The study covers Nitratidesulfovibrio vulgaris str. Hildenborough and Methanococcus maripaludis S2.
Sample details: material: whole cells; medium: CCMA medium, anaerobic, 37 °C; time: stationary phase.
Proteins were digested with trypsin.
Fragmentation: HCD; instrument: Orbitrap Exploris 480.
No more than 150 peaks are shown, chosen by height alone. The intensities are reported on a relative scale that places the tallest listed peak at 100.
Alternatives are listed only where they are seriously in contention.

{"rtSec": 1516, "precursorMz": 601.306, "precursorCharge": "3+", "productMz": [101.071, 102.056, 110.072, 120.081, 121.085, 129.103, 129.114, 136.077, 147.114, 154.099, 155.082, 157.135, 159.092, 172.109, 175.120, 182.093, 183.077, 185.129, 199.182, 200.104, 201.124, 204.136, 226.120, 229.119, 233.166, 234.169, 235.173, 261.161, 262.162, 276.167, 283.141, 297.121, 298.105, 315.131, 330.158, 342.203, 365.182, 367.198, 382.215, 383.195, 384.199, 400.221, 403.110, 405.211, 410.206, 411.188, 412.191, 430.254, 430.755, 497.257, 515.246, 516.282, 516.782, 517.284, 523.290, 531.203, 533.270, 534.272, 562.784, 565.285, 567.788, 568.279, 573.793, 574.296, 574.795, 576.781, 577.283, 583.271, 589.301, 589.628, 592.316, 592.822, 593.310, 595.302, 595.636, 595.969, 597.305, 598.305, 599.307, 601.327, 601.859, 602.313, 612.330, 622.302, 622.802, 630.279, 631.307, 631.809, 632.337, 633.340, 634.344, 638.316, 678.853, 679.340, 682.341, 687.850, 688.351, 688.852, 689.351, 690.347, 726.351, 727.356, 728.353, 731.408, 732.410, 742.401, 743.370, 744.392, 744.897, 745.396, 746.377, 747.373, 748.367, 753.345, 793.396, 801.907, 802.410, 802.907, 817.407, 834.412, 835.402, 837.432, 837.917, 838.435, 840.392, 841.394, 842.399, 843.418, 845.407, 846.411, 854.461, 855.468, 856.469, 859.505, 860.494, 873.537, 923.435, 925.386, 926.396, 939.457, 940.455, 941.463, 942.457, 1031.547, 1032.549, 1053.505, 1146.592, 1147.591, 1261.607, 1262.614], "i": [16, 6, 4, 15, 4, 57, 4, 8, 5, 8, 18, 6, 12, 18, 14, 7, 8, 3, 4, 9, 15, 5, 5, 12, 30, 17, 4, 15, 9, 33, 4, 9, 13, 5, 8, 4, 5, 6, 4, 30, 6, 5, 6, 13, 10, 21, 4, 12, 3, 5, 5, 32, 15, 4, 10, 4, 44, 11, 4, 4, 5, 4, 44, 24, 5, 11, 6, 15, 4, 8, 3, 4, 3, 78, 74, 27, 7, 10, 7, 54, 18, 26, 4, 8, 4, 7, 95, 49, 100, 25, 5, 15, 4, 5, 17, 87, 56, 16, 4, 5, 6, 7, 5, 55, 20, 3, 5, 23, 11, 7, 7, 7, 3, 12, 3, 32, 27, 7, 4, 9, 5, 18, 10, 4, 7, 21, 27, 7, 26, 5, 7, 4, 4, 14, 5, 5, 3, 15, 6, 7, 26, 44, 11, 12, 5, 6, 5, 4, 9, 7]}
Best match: QADLLDDGDKVVQETR, probability 99%
Mods: none
Chemical formula: C74H124N22O30
Monoisotopic mass: 1800.8854 Da
Bonds covered: 14 of 15
From protein: Aspartyl/glutamyl-tRNA(Asn/Gln) amidotransferase subunit B (gatB, Q72AV5)
Position in protein: 234-249
Taxon: Nitratidesulfovibrio vulgaris
Measured neutral mass: 1800.896 Da
Order not fixed by the main ion series: G8-D9
Assignments: 175.12 y1 | 276.17 y2 | 405.21 y3 | 533.27 y4 | 632.34 y5 | 731.41 y6 | 859.51 y7 | 430.25 y7^2 | 1031.55 y9 | 516.28 y9^2 | 573.79 y10^2 | 1261.61 y11 | 631.31 y11^2 | 687.85 y12^2 | 744.39 y13^2 | 801.91 y14^2 | 837.43 y15^2 | 200.10 b2 | 315.13 b3 | 565.29 y10-NH3^2 | 622.30 y11-H2O^2 | 679.34 y12-NH3^2 | 793.40 y14-NH3^2 | 182.09 b2-H2O | 183.08 b2-NH3 | 297.12 b3-H2O | 298.11 b3-NH3 | 410.21 b4-H2O | 411.19 b4-NH3 | 523.29 b5-H2O | 638.32 b6-H2O | 753.35 b7-H2O | 925.39 b9-H2O | 576.78 b11-H2O^2 | 690.35 b13-H2O^2 | 101.07 a1 | 172.11 a2 | 595.30 precursor-H2O^3 | 201.12 internal-DL-CO | 229.12 internal-DL | 342.20 internal-DLL | 400.22 internal-GDKV | 403.11 internal-DDGD | 102.06 E immonium | 129.11 R immonium | 412.19 b4-NH3 isotope | 430.76 y7^2 isotope | 516.78 y9^2 isotope | 517.28 y9^2 2nd isotope | 534.27 y4 isotope | 574.30 y10^2 isotope | 574.80 y10^2 2nd isotope | 577.28 b11-H2O^2 isotope | 595.64 precursor-H2O^3 isotope | 595.97 precursor-H2O^3 2nd isotope | 622.80 y11-H2O^2 isotope | 631.81 y11^2 isotope | 633.34 y5 isotope | 634.34 y5 2nd isotope | 688.35 y12^2 isotope | 688.85 y12^2 2nd isotope | 689.35 y12^2 3rd isotope | 732.41 y6 isotope | 744.90 y13^2 isotope | 745.40 y13^2 2nd isotope | 802.41 y14^2 isotope | 802.91 y14^2 2nd isotope | 926.40 b9-H2O isotope | 1032.55 y9 isotope | 1262.61 y11 isotope
Looks chimeric with: GGGWYVSEYGK [z=2] - 147.11 y1 | 204.14 y2 | 367.20 y3 | 583.27 y5 | 682.34 y6 | 845.41 y7